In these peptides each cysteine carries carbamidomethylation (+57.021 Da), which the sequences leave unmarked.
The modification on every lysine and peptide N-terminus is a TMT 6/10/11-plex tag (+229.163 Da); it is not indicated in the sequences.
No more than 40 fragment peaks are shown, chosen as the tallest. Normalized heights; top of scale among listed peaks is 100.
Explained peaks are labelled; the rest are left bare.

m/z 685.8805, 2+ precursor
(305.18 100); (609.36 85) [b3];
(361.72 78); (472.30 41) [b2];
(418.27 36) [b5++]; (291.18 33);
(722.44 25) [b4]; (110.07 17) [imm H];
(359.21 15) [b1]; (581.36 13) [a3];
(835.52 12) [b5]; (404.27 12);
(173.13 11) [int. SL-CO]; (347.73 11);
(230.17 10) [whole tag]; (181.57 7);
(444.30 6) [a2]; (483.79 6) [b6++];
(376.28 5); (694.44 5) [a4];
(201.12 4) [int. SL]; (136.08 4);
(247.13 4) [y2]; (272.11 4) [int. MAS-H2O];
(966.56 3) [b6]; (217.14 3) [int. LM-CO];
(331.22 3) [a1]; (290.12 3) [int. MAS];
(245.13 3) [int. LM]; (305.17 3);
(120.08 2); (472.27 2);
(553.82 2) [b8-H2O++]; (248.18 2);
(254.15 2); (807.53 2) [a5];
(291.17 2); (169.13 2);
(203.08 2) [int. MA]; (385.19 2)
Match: ELHLLMASLD
Confidence in the match: 99%
Competing matches: none
Modified residues: only the fixed ones; Formula: C58[13C]4H104N13[15N]O18S; Calculated monoisotopic mass: 1369.7478 Da; Precursor error: -1.0 ppm; Explained intensity: 54%; Taxon: Mus musculus

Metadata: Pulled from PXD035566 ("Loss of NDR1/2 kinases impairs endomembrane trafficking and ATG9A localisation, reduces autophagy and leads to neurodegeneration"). Sample origin: Mus musculus. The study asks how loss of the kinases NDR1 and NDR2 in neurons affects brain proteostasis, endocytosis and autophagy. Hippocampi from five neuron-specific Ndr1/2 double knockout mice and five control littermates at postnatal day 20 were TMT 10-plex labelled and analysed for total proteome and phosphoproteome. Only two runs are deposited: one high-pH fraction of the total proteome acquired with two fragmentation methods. The sample: strain: C57BL/6J background; material: hippocampus; time: postnatal day 20; extract: total proteome (phospho-enrichment flow-through), high-pH reversed-phase fraction; tmt mix: 5 control and 5 Ndr1/2 double knockout hippocampi; fraction: high-pH fraction 4. Digested with trypsin. Run on Orbitrap Eclipse, fragmented with HCD.